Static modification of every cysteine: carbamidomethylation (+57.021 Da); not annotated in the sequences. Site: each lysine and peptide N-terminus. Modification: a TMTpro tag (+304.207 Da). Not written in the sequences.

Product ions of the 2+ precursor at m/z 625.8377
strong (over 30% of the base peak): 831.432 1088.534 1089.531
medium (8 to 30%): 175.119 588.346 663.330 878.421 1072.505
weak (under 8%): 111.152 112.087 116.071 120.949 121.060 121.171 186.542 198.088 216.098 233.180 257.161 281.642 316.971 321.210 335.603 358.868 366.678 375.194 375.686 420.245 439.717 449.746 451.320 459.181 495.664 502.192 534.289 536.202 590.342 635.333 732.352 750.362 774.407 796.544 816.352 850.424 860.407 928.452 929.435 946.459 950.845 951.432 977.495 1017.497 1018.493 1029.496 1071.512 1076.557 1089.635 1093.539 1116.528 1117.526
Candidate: DGGESQVVR
Assignment confidence: 99%
Modified residues: only the fixed ones; Formula: C45[13C]7H88N14[15N]2O19; Calculated mass: 1249.6587 Da; Error: +1.7 ppm; Intensity explained: 33%; Cleavages seen: 8 of 8; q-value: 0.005; Order not shown by the fragments: none
Fragment annotation: 112.087 = Imm-R-NH3, 175.119 = y1, 257.161 = y2-NH3, 420.245 = b1, 534.289 = b3, 588.346 = y5, 635.333 = a4, 663.330 = b4, 732.352 = b5-H2O, 750.362 = b5, 774.407 = y7, 831.432 = y8, 850.424 = a6, 860.407 = b6-H2O, 878.421 = b6, 977.495 = b7, 1076.557 = b8

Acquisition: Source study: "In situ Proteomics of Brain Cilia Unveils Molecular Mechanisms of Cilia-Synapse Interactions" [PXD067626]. Taxonomy: Mus musculus. Sample details: extract: streptavidin-enriched biotinylated proteins; fraction: fraction 1. Enzyme: trypsin. Method used for fragmentation: HCD.